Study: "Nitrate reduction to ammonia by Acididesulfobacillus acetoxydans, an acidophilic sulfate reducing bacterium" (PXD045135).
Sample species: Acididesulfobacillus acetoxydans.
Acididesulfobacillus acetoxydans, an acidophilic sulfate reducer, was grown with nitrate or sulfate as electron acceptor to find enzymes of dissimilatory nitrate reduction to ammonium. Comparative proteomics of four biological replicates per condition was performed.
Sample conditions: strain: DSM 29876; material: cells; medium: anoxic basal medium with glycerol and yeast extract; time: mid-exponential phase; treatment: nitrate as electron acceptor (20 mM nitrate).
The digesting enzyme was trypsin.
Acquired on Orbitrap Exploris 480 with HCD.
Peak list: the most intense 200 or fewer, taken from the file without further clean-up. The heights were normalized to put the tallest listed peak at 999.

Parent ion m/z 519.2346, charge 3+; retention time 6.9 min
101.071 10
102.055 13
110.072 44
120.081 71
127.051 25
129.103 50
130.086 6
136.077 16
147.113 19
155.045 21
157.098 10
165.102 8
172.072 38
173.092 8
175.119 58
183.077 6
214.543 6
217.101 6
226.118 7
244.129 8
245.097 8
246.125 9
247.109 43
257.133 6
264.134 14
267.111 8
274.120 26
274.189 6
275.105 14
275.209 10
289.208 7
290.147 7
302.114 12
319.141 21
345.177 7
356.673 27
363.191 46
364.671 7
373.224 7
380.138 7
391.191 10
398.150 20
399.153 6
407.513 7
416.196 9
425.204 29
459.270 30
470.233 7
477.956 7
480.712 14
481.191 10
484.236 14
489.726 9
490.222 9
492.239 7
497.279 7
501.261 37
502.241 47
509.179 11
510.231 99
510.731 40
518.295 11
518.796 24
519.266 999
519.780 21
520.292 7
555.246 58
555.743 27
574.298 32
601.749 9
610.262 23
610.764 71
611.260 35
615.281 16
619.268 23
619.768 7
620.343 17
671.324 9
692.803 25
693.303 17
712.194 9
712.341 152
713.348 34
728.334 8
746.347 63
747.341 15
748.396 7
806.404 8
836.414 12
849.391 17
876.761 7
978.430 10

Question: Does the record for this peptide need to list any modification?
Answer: No.

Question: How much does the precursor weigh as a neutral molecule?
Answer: 1554.682 Da; that is (m/z − 1.00728) times 3.

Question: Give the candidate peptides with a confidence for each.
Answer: GNFQMEHPSHSER
Probability: 99%

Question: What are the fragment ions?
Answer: 712.341 -> y6, 120.081 -> imm F, 610.764 -> y10-NH3 2+, 555.246 -> y9 2+, 175.119 -> y1, 110.072 -> imm H, 172.072 -> b2, 611.260 -> y10-NH3 2+ 13C, 713.348 -> y6 13C, 425.204 -> y7 2+, 356.673 -> y6 2+, 555.743 -> y9 2+ 13C, 692.803 -> y11 2+, 610.262 -> y10-H2O 2+, 619.268 -> y10 2+, 155.045 -> b2-NH3, 319.141 -> b3, 398.150 -> internal MEH, 693.303 -> y11 2+ 13C, 849.391 -> y7, 615.281 -> y5, 480.712 -> y8-H2O 2+, 102.055 -> imm E, 302.114 -> b3-NH3, 978.430 -> y8, 391.191 -> y3, 101.071 -> imm Q, 489.726 -> y8 2+, 416.196 -> y7-H2O 2+, 267.111 -> internal EH, 380.138 -> internal MEH-H2O, 619.768 -> y10 2+ 13C, 399.153 -> internal MEH 13C